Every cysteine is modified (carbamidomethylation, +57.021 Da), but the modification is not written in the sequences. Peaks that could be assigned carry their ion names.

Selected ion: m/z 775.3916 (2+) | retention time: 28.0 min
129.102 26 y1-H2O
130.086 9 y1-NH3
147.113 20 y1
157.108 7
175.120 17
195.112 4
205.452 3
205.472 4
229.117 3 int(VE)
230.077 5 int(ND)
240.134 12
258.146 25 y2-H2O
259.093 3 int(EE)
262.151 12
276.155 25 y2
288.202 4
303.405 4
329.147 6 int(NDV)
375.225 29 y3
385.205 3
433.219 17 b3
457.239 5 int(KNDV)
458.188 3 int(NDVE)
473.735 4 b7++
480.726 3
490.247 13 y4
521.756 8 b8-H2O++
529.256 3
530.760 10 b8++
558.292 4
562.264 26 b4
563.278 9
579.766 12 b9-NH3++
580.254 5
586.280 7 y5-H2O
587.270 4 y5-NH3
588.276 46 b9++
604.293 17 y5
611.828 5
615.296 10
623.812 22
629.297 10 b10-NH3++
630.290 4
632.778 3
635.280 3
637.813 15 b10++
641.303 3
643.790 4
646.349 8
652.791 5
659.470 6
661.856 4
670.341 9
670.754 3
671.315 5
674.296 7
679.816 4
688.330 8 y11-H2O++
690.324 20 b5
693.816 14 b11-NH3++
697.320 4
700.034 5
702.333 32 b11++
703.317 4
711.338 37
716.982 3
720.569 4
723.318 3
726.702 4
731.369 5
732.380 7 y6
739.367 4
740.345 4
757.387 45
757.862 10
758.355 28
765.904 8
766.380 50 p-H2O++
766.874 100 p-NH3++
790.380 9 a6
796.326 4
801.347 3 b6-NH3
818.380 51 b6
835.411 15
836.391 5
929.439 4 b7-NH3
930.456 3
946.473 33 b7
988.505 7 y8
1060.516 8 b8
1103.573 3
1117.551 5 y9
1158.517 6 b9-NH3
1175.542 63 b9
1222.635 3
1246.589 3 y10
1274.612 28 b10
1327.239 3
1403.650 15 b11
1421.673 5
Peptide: RFEEQQKNDVEK
Reliability: very strong, 99%
Molecular formula: C65H104N20O24
Monoisotopic mass: 1548.7532 Da
Precursor error: +9.9 ppm
Intensity explained: 67%
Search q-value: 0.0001
From protein: Zinc finger CCHC domain-containing protein 8 (ZCCHC8, Q6NZY4)
Taxon: Homo sapiens
Neutral mass: 1548.769 Da
Stretches of unproven order: R1-F2

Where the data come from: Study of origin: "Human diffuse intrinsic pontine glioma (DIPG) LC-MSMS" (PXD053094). The specimen is from Homo sapiens. Recorded for this sample: material: anti-Flag immunoprecipitate from whole-cell lysate; extract: Flag affinity pull-down, SDS-PAGE gel bands. Protein digestion was performed with trypsin. MS/MS on Q Exactive HF, fragmentation by HCD.